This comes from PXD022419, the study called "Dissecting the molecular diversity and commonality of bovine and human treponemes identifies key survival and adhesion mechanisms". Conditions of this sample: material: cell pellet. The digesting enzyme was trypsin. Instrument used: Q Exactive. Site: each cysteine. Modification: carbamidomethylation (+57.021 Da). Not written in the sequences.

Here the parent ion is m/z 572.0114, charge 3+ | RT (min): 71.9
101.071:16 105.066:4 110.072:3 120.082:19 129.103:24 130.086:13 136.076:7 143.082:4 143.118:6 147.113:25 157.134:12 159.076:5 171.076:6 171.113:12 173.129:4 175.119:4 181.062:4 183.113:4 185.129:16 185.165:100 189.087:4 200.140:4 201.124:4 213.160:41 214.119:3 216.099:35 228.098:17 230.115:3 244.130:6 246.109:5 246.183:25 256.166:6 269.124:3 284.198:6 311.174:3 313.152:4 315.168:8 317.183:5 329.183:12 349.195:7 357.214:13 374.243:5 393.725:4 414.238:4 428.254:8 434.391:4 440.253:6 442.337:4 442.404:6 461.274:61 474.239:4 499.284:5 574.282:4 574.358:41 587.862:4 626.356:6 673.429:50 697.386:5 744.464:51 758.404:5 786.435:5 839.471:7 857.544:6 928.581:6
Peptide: LVTSGVSAAALAVLSQVK [0.99]
Precursor mass error: +5.1 ppm
Share of listed intensity explained: 86%
Bond coverage: 10 of 17
From protein: Aminotransferase class I/II-fold pyridoxal phosphate-dependent enzyme (FUT82_05765, A0AAE6IUN4)
Protein positions: 85-102
Neutral mass: 1713.012 Da
Assigned peaks: 185.165 = a2 | 461.274 = y4 | 744.464 = y7 | 673.429 = y6 | 213.160 = b2 | 574.358 = y5 | 216.099 = internal SQ | 147.113 = y1 | 246.183 = y2 | 129.103 = y1-H2O | 228.098 = internal TSG-H2O | 185.129 = internal AL | 101.071 = imm. Q | 130.086 = y1-NH3 | 357.214 = y3-NH3 | 157.134 = internal AL-CO | 329.183 = internal LSQ | 171.113 = internal AV | 428.254 = internal VLSQ | 315.168 = internal SQV | 839.471 = b10-H2O | 256.166 = internal AAL | 171.076 = internal TS-H2O | 284.198 = internal LAV | 143.118 = internal AV-CO | 440.253 = b5-H2O | 626.356 = b7-H2O | 244.130 = internal SGV | 857.544 = y8 | 928.581 = y9 | 697.386 = b8-H2O | 786.435 = b9 | 246.109 = internal TSG | 159.076 = internal SA | 374.243 = y3 | 201.124 = internal VT | 189.087 = internal TS | 183.113 = internal VT-H2O | 173.129 = internal VT-CO | 143.082 = internal AA | 230.115 = internal SAA | 311.174 = internal LSQ-H2O | 214.119 = internal AAA